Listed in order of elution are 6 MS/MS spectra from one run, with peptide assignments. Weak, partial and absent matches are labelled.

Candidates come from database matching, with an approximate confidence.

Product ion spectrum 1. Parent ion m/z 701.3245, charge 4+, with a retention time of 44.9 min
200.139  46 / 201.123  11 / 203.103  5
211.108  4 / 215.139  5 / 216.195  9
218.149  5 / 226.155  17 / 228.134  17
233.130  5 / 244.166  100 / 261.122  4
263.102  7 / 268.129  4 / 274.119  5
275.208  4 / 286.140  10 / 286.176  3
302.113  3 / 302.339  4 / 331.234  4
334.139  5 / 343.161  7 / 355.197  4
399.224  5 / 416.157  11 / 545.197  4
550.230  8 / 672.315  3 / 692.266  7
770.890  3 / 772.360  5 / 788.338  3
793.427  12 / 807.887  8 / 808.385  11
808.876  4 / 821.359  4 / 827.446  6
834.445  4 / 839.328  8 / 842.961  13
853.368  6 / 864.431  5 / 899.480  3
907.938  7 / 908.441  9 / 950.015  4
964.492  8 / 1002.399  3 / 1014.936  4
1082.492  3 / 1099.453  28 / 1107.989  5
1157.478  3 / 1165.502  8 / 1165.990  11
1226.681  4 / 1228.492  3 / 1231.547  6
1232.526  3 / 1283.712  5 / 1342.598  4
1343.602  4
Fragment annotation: 200.14 [a2] | 211.11 [b2-NH3] | 226.16 [y2-H2O] | 228.13 [b2] | 244.17 [y2] | 343.16 [b3] | 416.16 [int. WDN] | 545.20 [int. EHYD] | 672.32 [y20++++] | 821.36 [int. PYFFEH] | 1082.49 [y8] | 1342.60 [y10] | 1343.60 [y20++]
ID: NLDWDNKEKWEPYFFEHYDPK at M+2 - likely

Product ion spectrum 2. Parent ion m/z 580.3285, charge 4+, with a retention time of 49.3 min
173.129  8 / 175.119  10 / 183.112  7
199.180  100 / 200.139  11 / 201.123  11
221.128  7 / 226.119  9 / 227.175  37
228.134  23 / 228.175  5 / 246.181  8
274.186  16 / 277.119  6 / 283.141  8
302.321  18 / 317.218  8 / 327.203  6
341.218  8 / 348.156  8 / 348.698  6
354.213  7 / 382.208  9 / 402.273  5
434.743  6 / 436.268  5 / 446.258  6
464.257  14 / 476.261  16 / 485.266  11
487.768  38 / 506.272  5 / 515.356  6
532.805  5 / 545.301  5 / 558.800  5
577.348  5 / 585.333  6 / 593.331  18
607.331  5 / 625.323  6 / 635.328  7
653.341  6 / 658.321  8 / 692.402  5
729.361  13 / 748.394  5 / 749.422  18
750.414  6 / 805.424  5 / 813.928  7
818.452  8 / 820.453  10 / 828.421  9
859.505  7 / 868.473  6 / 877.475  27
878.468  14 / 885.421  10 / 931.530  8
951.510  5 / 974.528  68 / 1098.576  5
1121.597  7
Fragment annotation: 199.18 [a2] | 200.14 [int. LN-CO] | 226.12 [int. PGA] | 227.18 [b2] | 228.13 [int. LN] | 228.18 [b2 iso1] | 246.18 [y2] | 277.12 [int. FE] | 283.14 [int. PGAG] | 317.22 [y3] | 327.20 [int. LNV] | 341.22 [int. LLN] | 348.16 [int. FEA] | 382.21 [int. PGAGV] | 446.26 [y4] | 464.26 [int. LNVH] | 487.77 [y10++] | 506.27 [int. PLGHT] | 593.33 [y5] | 653.34 [int. PLGHTF] | 692.40 [y6] | 749.42 [y7] | 805.42 [y16-NH3++] | 813.93 [y16++] | 820.45 [y8] | 877.48 [y9] | 974.53 [y10] | 1121.60 [y11]
ID: LLLNVHPLGHTFPGAGVFEAVK at M+2 - near certain
Theoretical neutral mass: 2315.2790 Da; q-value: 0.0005

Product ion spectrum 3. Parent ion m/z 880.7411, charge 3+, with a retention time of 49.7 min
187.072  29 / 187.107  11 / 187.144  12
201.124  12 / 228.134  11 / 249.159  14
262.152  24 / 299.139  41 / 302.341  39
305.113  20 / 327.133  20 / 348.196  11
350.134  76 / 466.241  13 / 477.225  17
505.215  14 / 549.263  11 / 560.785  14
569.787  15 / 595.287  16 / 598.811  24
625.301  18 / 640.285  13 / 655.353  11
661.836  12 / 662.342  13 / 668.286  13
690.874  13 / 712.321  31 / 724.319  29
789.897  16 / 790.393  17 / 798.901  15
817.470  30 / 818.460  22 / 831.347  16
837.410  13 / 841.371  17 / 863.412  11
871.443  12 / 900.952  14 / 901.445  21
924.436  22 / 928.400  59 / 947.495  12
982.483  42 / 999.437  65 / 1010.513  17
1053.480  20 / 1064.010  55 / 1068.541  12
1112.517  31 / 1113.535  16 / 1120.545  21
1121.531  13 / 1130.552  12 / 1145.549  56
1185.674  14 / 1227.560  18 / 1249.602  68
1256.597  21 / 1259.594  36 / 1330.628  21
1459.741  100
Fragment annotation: 187.07 [b2] | 201.12 [int. SI] | 299.14 [int. YY-CO] | 327.13 [int. YY] | 350.13 [b3] | 466.24 [y3] | 595.29 [y4] | 625.30 [y10++] | 724.32 [y5] | 789.90 [y13-H2O++] | 790.39 [y13-NH3++] | 798.90 [y13++] | 837.41 [y6] | 900.95 [y15++] | 924.44 [y7] | 982.48 [y16++] | 1053.48 [y8] | 1064.01 [y17++] | 1145.55 [y18++] | 1249.60 [y10] | 1459.74 [y12]
ID: DAYYYYGFHPLPVESIEEQYR at M+1 - near certain
Theoretical neutral mass: 2638.2016 Da; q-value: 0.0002

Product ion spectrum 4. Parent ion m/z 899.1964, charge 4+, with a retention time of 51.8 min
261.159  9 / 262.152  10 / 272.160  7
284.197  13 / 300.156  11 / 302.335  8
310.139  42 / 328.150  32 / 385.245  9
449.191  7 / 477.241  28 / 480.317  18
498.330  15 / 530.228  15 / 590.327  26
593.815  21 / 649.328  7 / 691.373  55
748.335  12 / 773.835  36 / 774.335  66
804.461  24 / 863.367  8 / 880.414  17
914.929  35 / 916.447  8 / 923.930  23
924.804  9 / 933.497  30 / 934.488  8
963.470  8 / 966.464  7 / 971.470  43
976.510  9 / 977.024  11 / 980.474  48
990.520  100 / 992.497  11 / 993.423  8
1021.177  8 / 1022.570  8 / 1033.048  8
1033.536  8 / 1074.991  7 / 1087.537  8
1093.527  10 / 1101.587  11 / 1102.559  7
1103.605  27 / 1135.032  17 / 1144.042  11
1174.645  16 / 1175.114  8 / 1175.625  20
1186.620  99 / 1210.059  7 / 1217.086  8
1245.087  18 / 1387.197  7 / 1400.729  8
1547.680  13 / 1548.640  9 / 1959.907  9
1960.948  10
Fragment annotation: 262.15 [y2] | 300.16 [int. IGE] | 310.14 [int. PET-H2O] | 328.15 [int. PET] | 477.24 [y4] | 530.23 [int. PETMA] | 590.33 [y5] | 691.37 [y6] | 804.46 [y7] | 880.41 [b16++] | 914.93 [b17-H2O++] | 923.93 [b17++] | 933.50 [y8] | 971.47 [b18-H2O++] | 980.47 [b18++] | 990.52 [y9] | 1087.54 [b9] | 1093.53 [b20++] | 1103.61 [y10] | 1135.03 [b21-H2O++] | 1144.04 [b21++] | 1174.65 [y11] | 1245.09 [b23++]
ID: IDQTEHLLHGLDSEGNSLPETMAIGELTLNTSR at M+2 - very likely
Theoretical neutral mass: 3590.7523 Da; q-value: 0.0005

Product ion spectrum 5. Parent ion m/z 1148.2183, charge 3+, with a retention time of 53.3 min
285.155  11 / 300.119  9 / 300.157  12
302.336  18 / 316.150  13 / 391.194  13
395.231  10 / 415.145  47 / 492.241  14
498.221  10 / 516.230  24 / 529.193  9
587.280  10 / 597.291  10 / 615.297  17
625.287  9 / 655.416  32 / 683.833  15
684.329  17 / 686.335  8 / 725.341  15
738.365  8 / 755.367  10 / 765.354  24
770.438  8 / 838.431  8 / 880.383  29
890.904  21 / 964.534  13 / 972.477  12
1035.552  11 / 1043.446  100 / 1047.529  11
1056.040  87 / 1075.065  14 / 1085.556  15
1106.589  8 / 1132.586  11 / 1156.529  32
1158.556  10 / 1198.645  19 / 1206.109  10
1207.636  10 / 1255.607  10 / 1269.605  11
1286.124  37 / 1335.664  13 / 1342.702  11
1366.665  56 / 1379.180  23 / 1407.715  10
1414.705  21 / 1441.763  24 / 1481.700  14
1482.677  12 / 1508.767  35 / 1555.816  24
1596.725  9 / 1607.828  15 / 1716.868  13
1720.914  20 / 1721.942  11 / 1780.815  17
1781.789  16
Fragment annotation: 300.16 [b3] | 316.15 [int. VTD] | 498.22 [b5-H2O] | 516.23 [b5] | 597.29 [b6-H2O] | 615.30 [b6] | 655.42 [y6] | 686.34 [b7] | 755.37 [b8-H2O] | 770.44 [y7] | 964.53 [y9] | 1035.55 [y10] | 1075.07 [y22++] | 1106.59 [y11] | 1132.59 [y23++] | 1206.11 [y24++] | 1207.64 [y12] | 1286.12 [y25++] | 1335.66 [y26++] | 1379.18 [y27++] | 1407.72 [y14] | 1414.71 [y28++] | 1508.77 [y15] | 1607.83 [y16] | 1720.91 [y17]
ID: AEVTDVASVC[Carbamidomethyl]FDGANSVLVTAETAAGHDPVNVVK - very likely
Theoretical neutral mass: 3441.6722 Da; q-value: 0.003

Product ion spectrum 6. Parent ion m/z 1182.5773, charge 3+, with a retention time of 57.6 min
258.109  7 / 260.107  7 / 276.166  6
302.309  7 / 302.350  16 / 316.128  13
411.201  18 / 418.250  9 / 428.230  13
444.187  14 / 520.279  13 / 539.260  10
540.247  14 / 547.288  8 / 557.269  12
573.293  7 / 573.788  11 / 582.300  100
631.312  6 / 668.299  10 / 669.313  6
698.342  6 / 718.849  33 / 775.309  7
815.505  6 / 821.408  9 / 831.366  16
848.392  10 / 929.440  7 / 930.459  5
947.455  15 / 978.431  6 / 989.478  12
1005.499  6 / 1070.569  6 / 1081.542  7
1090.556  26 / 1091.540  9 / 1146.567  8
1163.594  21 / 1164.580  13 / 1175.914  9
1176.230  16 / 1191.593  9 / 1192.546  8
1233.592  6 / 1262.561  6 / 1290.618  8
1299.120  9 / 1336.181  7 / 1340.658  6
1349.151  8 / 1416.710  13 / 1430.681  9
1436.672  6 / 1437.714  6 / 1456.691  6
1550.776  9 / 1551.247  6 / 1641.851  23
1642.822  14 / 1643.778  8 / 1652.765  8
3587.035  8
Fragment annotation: 258.11 [int. EQ] | 316.13 [int. WE] | 411.20 [b3-NH3] | 418.25 [y3] | 428.23 [b3] | 444.19 [int. WEQ] | 539.26 [b4-H2O] | 540.25 [b4-NH3] | 547.29 [y4] | 557.27 [b4] | 573.29 [y9-H2O++] | 573.79 [y9-NH3++] | 582.30 [y9++] | 631.31 [y10-NH3++] | 668.30 [b5-NH3] | 718.85 [y12++] | 831.37 [b6-NH3] | 848.39 [b6] | 929.44 [b7-H2O] | 947.46 [b7] | 1005.50 [y17++] | 1081.54 [y19-H2O++] | 1090.56 [y19++] | 1146.57 [y9-NH3] | 1163.59 [y9] | 1175.91 [precursor-H2O+++] | 1176.23 [precursor-NH3+++] | 1191.59 [y21++] | 1290.62 [y23-NH3++] | 1299.12 [y23++] | 1436.67 [y12]
ID: QLWEQYVTNSDGIVFLVDSADPSRFEESRR at M+2 - likely; else QLWEQYVTN[Deamidated]SDGIVFLVDSADPSRFEESRR at M+1 - long shot
A deamidated peptide is hard to tell from a heavier isotope of the unmodified one.

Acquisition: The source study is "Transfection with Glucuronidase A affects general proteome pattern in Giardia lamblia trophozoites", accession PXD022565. In terms of species, the sample is from Giardia duodenalis assemblage B. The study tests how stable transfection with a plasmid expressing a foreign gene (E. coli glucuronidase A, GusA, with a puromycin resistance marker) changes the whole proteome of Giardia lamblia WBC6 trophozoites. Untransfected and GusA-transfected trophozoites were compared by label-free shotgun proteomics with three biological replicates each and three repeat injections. Trophozoite pellets lysed in 8 M urea, reduced, alkylated, acetone precipitated, trypsin digested; 500 ng injected in triplicate on EASY-nLC 1000 C18 60 min gradient, Q Exactive HF, top-15 data-dependent acquisition. Sample details: strain: WBC6; material: trophozoites; genotype: wild type (untransfected); medium: modified TYI-S-33. The protease here was trypsin. Instrument: Q Exactive HF (fragmentation by HCD).